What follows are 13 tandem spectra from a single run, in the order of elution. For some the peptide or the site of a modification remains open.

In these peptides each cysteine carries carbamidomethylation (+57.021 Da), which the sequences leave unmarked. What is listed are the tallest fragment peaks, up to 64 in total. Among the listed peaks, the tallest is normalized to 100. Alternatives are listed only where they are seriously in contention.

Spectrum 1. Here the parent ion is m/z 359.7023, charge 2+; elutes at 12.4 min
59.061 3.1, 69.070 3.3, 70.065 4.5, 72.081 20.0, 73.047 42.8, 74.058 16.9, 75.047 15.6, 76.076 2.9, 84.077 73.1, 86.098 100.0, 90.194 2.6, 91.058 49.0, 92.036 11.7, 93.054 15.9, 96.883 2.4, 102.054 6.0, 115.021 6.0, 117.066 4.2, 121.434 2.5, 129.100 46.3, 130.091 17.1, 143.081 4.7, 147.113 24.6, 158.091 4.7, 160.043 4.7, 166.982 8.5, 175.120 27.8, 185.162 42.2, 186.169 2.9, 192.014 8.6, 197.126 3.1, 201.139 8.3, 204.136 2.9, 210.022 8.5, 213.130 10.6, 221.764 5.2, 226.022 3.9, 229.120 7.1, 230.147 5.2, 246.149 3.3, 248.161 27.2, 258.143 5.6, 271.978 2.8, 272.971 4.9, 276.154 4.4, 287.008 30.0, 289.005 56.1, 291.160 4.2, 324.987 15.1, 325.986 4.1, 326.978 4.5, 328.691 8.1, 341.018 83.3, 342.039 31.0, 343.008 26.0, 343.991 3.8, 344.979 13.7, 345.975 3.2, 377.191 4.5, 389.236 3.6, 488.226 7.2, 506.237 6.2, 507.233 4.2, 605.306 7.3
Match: unknown

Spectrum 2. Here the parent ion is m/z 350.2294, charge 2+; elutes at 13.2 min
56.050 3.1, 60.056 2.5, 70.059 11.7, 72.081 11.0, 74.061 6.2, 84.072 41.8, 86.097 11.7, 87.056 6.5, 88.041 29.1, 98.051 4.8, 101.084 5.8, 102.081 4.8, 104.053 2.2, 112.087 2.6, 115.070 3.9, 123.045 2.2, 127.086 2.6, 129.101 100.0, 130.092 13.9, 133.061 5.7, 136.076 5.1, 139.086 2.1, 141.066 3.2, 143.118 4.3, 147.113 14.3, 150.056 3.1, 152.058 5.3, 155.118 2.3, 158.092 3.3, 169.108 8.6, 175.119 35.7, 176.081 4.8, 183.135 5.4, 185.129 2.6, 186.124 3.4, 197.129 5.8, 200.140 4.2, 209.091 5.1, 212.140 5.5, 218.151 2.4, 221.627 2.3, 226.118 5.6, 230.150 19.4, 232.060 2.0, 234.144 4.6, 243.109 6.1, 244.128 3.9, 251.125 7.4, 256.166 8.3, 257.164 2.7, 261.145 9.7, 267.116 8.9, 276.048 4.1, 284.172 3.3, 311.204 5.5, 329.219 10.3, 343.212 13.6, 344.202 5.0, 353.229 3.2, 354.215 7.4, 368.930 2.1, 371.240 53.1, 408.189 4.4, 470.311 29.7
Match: no peptide assigned

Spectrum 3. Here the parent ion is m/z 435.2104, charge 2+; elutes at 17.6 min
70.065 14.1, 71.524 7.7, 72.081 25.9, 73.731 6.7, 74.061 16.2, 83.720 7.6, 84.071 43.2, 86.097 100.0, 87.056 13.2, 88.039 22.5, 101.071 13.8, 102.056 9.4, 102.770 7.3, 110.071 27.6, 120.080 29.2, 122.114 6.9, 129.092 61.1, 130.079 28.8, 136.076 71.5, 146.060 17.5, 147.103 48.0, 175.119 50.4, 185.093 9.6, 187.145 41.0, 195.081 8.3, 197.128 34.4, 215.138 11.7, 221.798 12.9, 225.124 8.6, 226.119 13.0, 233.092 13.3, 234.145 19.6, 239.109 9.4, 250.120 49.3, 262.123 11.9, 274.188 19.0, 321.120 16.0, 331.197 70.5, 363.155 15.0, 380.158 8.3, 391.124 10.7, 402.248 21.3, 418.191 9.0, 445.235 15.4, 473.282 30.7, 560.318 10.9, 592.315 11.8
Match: NYFNPSK [0.55]
What each peak is:
70.065 14.1 immonium P, 71.524 7.7 unknown, 72.081 25.9 unknown, 73.731 6.7 unknown, 74.061 16.2 unknown, 83.720 7.6 unknown, 84.071 43.2 unknown, 86.097 100.0 unknown, 87.056 13.2 a1, 88.039 22.5 unknown, 101.071 13.8 unknown, 102.056 9.4 unknown, 102.770 7.3 unknown, 110.071 27.6 unknown, 120.080 29.2 immonium F, 122.114 6.9 unknown, 129.092 61.1 unknown, 130.079 28.8 unknown, 136.076 71.5 immonium Y, 146.060 17.5 unknown, 147.103 48.0 unknown, 175.119 50.4 unknown, 185.093 9.6 unknown, 187.145 41.0 unknown, 195.081 8.3 unknown, 197.128 34.4 unknown, 215.138 11.7 unknown, 221.798 12.9 unknown, 225.124 8.6 unknown, 226.119 13.0 unknown, 233.092 13.3 unknown, 234.145 19.6 y2, 239.109 9.4 unknown, 250.120 49.3 a2, 262.123 11.9 unknown, 274.188 19.0 unknown, 321.120 16.0 unknown, 331.197 70.5 y3, 363.155 15.0 unknown, 380.158 8.3 unknown, 391.124 10.7 unknown, 402.248 21.3 unknown, 418.191 9.0 unknown, 445.235 15.4 y4, 473.282 30.7 unknown, 560.318 10.9 unknown, 592.315 11.8 y5

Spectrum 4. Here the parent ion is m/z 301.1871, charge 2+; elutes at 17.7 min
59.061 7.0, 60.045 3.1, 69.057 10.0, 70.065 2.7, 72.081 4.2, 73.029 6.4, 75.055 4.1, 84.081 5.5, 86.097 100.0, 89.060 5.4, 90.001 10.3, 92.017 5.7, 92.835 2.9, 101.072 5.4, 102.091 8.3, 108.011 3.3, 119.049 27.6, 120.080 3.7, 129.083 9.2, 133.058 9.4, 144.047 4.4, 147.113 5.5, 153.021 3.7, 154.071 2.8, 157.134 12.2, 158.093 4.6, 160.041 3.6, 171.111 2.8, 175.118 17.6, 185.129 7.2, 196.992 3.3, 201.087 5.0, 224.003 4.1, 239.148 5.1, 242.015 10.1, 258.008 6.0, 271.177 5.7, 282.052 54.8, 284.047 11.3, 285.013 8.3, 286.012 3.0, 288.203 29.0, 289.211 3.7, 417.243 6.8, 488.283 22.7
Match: unknown

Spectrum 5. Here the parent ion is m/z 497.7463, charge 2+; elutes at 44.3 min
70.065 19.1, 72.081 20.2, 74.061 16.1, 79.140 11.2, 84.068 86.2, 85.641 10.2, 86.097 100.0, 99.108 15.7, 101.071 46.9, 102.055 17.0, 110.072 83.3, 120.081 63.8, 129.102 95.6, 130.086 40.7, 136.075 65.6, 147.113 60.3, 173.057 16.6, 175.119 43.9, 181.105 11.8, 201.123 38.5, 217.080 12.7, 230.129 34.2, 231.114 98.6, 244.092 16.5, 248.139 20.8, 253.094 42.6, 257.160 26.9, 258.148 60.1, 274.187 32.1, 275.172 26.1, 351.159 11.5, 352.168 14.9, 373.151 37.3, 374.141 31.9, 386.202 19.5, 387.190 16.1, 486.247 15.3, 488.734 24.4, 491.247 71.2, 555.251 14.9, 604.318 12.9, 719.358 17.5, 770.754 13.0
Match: QFDISEQK [0.95]
Precursor error: +1.3 ppm; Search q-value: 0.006; Source protein: Capsular polysaccharide biosynthesis protein Cps4F (cps4F, A0A0H2UNL7)
What each peak is:
70.065 19.1 unknown, 72.081 20.2 unknown, 74.061 16.1 unknown, 79.140 11.2 unknown, 84.068 86.2 unknown, 85.641 10.2 unknown, 86.097 100.0 immonium L/I, 99.108 15.7 unknown, 101.071 46.9 a1, 102.055 17.0 immonium E, 110.072 83.3 unknown, 120.081 63.8 immonium F, 129.102 95.6 y1-18, 130.086 40.7 y1-17, 136.075 65.6 unknown, 147.113 60.3 y1, 173.057 16.6 unknown, 175.119 43.9 unknown, 181.105 11.8 unknown, 201.123 38.5 internal-IS, 217.080 12.7 internal-SE, 230.129 34.2 unknown, 231.114 98.6 unknown, 244.092 16.5 unknown, 248.139 20.8 a2, 253.094 42.6 unknown, 257.160 26.9 y2-18, 258.148 60.1 y2-17, 274.187 32.1 unknown, 275.172 26.1 y2, 351.159 11.5 unknown, 352.168 14.9 unknown, 373.151 37.3 b3-18, 374.141 31.9 unknown, 386.202 19.5 y3-18, 387.190 16.1 y3-17, 486.247 15.3 unknown, 488.734 24.4 unknown, 491.247 71.2 y4, 555.251 14.9 unknown, 604.318 12.9 unknown, 719.358 17.5 y6, 770.754 13.0 unknown

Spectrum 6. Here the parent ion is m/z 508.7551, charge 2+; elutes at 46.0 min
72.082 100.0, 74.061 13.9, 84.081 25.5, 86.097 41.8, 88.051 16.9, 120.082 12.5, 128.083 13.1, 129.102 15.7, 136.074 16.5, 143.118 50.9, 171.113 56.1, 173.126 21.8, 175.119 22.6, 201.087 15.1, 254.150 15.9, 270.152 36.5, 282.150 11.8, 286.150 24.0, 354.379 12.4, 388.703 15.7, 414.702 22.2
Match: no reliable match

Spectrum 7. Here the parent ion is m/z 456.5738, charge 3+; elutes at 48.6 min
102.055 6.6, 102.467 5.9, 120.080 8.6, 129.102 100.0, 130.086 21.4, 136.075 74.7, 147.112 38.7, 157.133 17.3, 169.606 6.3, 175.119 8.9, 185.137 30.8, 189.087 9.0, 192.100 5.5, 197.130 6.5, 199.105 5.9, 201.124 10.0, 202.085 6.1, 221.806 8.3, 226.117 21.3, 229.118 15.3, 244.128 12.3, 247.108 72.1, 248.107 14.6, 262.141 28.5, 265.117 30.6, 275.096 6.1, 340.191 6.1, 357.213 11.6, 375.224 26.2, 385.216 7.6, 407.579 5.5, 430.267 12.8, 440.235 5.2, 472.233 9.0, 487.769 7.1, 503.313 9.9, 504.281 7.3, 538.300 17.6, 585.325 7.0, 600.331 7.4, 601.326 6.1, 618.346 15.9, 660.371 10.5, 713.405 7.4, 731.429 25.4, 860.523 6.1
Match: EYTDKLDKLDK [0.99]
Precursor error: +1.1 ppm; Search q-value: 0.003; Source protein: Manganese ABC transporter substrate-binding lipoprotein PsaA (psaA, P0A4G2)
What each peak is:
102.055 6.6 a1, 102.467 5.9 unknown, 120.080 8.6 unknown, 129.102 100.0 y1-18, 130.086 21.4 y1-17, 136.075 74.7 immonium Y, 147.112 38.7 y1, 157.133 17.3 unknown, 169.606 6.3 unknown, 175.119 8.9 unknown, 185.137 30.8 unknown, 189.087 9.0 unknown, 192.100 5.5 unknown, 197.130 6.5 unknown, 199.105 5.9 unknown, 201.124 10.0 internal-LD-28, 202.085 6.1 unknown, 221.806 8.3 unknown, 226.117 21.3 unknown, 229.118 15.3 internal-LD, 244.128 12.3 y2-18, 247.108 72.1 unknown, 248.107 14.6 unknown, 262.141 28.5 y2, 265.117 30.6 a2, 275.096 6.1 unknown, 340.191 6.1 unknown, 357.213 11.6 y3-18, 375.224 26.2 y3, 385.216 7.6 unknown, 407.579 5.5 unknown, 430.267 12.8 y7(2+), 440.235 5.2 unknown, 472.233 9.0 unknown, 487.769 7.1 unknown, 503.313 9.9 y4, 504.281 7.3 unknown, 538.300 17.6 y9(2+), 585.325 7.0 unknown, 600.331 7.4 y5-18, 601.326 6.1 y5-17, 618.346 15.9 y5, 660.371 10.5 unknown, 713.405 7.4 y6-18, 731.429 25.4 y6, 860.523 6.1 unknown

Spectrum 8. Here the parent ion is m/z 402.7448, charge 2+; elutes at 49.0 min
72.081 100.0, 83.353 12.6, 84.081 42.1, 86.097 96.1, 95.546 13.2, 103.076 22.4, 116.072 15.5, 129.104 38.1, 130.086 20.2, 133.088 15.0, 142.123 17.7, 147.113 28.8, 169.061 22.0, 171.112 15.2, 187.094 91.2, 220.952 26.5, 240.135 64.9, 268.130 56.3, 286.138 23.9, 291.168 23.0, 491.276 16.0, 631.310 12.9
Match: unassigned

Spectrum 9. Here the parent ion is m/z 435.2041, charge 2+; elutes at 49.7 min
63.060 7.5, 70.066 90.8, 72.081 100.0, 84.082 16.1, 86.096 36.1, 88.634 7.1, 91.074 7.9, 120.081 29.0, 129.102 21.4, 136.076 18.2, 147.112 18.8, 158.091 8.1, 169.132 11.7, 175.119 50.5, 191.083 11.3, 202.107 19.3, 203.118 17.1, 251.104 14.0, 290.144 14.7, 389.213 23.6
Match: unassigned

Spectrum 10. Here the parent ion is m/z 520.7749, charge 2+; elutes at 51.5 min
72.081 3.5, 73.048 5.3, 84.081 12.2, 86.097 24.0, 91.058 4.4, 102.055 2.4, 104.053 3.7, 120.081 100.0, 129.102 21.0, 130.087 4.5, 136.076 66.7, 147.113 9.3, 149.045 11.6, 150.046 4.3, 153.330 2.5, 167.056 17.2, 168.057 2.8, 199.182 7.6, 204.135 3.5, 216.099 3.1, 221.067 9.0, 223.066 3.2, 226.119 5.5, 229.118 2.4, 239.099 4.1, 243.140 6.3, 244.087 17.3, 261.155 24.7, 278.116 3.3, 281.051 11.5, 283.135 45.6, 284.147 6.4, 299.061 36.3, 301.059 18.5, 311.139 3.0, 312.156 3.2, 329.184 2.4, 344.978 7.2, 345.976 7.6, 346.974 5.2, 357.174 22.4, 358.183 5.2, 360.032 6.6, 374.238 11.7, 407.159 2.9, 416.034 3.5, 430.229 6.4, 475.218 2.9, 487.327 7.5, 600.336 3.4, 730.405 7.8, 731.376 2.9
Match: FYNELINK [0.80]
What each peak is:
72.081 3.5 unknown, 73.048 5.3 unknown, 84.081 12.2 immonium K-17, 86.097 24.0 immonium L/I, 91.058 4.4 unknown, 102.055 2.4 immonium E, 104.053 3.7 unknown, 120.081 100.0 immonium F, 129.102 21.0 y1-18, 130.087 4.5 y1-17, 136.076 66.7 immonium Y, 147.113 9.3 y1, 149.045 11.6 unknown, 150.046 4.3 unknown, 153.330 2.5 unknown, 167.056 17.2 unknown, 168.057 2.8 unknown, 199.182 7.6 unknown, 204.135 3.5 unknown, 216.099 3.1 unknown, 221.067 9.0 unknown, 223.066 3.2 unknown, 226.119 5.5 unknown, 229.118 2.4 unknown, 239.099 4.1 unknown, 243.140 6.3 unknown, 244.087 17.3 unknown, 261.155 24.7 y2, 278.116 3.3 internal-YN, 281.051 11.5 unknown, 283.135 45.6 unknown, 284.147 6.4 unknown, 299.061 36.3 unknown, 301.059 18.5 unknown, 311.139 3.0 b2, 312.156 3.2 unknown, 329.184 2.4 unknown, 344.978 7.2 unknown, 345.976 7.6 unknown, 346.974 5.2 unknown, 357.174 22.4 internal-NEL, 358.183 5.2 unknown, 360.032 6.6 unknown, 374.238 11.7 y3, 407.159 2.9 unknown, 416.034 3.5 unknown, 430.229 6.4 unknown, 475.218 2.9 unknown, 487.327 7.5 y4, 600.336 3.4 unknown, 730.405 7.8 y6, 731.376 2.9 unknown

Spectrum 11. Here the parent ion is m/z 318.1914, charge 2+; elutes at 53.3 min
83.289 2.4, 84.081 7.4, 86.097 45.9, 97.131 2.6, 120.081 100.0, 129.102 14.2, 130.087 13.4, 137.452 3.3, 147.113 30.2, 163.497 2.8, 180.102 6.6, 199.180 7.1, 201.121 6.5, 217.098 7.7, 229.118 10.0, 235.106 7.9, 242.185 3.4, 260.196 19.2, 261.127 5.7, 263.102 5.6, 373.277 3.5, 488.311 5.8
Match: no confident match

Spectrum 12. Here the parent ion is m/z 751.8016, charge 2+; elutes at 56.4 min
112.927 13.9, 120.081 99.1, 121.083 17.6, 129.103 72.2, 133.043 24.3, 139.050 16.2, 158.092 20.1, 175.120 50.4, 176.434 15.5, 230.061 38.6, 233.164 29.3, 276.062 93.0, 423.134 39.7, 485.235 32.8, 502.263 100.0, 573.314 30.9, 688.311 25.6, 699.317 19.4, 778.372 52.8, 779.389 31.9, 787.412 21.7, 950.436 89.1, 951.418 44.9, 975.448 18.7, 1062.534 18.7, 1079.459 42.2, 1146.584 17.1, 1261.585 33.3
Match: unassigned

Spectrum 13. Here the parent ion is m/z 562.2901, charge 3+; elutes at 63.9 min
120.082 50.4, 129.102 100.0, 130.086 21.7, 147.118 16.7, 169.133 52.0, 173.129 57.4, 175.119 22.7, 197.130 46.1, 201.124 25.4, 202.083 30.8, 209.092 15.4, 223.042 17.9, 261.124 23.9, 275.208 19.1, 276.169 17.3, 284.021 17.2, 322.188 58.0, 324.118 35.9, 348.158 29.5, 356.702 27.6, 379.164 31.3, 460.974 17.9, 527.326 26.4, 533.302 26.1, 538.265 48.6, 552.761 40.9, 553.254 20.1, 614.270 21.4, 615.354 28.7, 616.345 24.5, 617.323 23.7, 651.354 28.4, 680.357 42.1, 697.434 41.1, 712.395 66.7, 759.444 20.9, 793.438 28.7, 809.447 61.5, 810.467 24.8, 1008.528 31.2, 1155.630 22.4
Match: ISNNTFNTIEEFKK [0.90]
Precursor error: +1.0 ppm; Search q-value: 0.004; Source protein: Zinc metalloprotease ZmpB (zmpB, Q9L7Q2)
What each peak is:
120.082 50.4 immonium F, 129.102 100.0 y1-18, 130.086 21.7 y1-17, 147.118 16.7 unknown, 169.133 52.0 unknown, 173.129 57.4 a2, 175.119 22.7 unknown, 197.130 46.1 unknown, 201.124 25.4 b2, 202.083 30.8 unknown, 209.092 15.4 unknown, 223.042 17.9 unknown, 261.124 23.9 unknown, 275.208 19.1 y2, 276.169 17.3 unknown, 284.021 17.2 unknown, 322.188 58.0 unknown, 324.118 35.9 unknown, 348.158 29.5 unknown, 356.702 27.6 unknown, 379.164 31.3 unknown, 460.974 17.9 unknown, 527.326 26.4 unknown, 533.302 26.1 y4-18, 538.265 48.6 unknown, 552.761 40.9 unknown, 553.254 20.1 unknown, 614.270 21.4 unknown, 615.354 28.7 unknown, 616.345 24.5 unknown, 617.323 23.7 unknown, 651.354 28.4 unknown, 680.357 42.1 y5, 697.434 41.1 unknown, 712.395 66.7 unknown, 759.444 20.9 unknown, 793.438 28.7 y6, 809.447 61.5 unknown, 810.467 24.8 unknown, 1008.528 31.2 y8, 1155.630 22.4 unknown

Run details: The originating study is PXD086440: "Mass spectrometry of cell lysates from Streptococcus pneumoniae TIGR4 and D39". Species listed for the study: Streptococcus pneumoniae TIGR4 and Streptococcus pneumoniae D39. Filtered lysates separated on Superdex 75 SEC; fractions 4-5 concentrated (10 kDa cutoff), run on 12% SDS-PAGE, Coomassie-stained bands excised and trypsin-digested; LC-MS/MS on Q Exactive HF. Digestion enzyme: trypsin. Recorded on Q Exactive HF.